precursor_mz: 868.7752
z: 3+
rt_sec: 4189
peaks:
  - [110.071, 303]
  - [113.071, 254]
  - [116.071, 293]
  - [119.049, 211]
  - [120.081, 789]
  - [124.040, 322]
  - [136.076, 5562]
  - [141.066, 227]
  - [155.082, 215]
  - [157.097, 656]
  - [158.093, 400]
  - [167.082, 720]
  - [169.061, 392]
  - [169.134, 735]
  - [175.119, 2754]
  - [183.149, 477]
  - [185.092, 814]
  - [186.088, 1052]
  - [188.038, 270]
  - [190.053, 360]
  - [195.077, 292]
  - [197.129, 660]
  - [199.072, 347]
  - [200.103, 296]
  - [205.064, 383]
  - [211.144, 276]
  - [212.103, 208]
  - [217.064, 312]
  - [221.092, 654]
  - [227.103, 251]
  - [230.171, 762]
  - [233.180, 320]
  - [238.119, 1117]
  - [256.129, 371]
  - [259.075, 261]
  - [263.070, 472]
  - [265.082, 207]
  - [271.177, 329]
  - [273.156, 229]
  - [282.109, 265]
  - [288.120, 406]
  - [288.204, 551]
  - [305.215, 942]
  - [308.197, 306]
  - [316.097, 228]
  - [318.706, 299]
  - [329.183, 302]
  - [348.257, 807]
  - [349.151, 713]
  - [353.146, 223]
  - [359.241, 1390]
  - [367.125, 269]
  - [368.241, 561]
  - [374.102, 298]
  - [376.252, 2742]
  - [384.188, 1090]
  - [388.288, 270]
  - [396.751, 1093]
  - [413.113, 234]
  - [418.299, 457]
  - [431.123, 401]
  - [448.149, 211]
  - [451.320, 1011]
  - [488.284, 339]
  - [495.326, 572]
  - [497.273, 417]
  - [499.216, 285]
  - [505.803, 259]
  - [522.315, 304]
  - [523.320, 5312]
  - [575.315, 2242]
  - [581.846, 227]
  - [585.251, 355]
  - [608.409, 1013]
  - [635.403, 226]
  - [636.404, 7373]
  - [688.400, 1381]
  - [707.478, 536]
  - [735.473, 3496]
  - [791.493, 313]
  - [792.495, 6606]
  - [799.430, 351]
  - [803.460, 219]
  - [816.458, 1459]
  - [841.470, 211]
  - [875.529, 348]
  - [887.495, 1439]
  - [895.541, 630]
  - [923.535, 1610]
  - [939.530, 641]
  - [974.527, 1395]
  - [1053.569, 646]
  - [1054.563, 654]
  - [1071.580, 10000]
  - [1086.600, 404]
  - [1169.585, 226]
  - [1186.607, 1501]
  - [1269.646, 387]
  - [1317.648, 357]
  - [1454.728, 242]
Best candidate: [TMTpro]-AFLVGMYGQM[Oxidation]DPSAQISEALR
Probability correct: 0.85
Other possibilities: [TMTpro]-AFLVGM[Oxidation]YGQMDPSAQISEALR, probability 0.15
The peaks do not settle the modification site.
Modifications: a TMTpro tag on the N-terminus and oxidation on M10
Chemical formula: C108[13C]7H183N27[15N]2O35S2
Precursor mass error: -0.4 ppm
Backbone bonds with an ion: 18 of 20
Precursor neutral mass: 2603.304 Da
Fragment assignments under the best match:
imm. F: 120.081
imm. Y: 136.076
internal VG: 157.097
y1-NH3: 158.093
internal PS-H2O: 167.082
y1: 175.119
internal PS: 185.092
internal GQ: 186.088
internal AQ: 200.103
internal YG: 221.092
internal PSA-H2O: 238.119
internal PSA: 256.129
internal M[Oxidation]D: 263.070
y2-NH3: 271.177
internal SEA: 288.120
y2: 288.204
cleaved tag: 305.215
internal QIS: 329.183
a1: 348.257
internal YGQ: 349.151
y3: 359.241
b1: 376.252
internal PSAQ: 384.188
internal GQM[Oxidation]D: 448.149
y4: 488.284
a2: 495.326
internal PSAQI: 497.273
b2: 523.320
y5: 575.315
a3: 608.409
b3: 636.404
y6: 688.400
a4: 707.478
b4: 735.473
b5: 792.495
y7-NH3: 799.430
y7: 816.458
y8: 887.495
a6: 895.541
b6: 923.535
y9: 974.527
y10-H2O: 1053.569
y10-NH3: 1054.563
y10: 1071.580
b7: 1086.600
y11-NH3: 1169.585
y11: 1186.607
y12-CH4SO: 1269.646
y14-CH4SO: 1454.728

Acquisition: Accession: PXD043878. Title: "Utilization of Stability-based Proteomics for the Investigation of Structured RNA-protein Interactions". Sample species: Homo sapiens. Sample details: strain: LNCaP; material: nuclear lysate. The peptides come from proteins digested with trypsin. Instrument: Orbitrap Exploris 480 (fragmentation by HCD).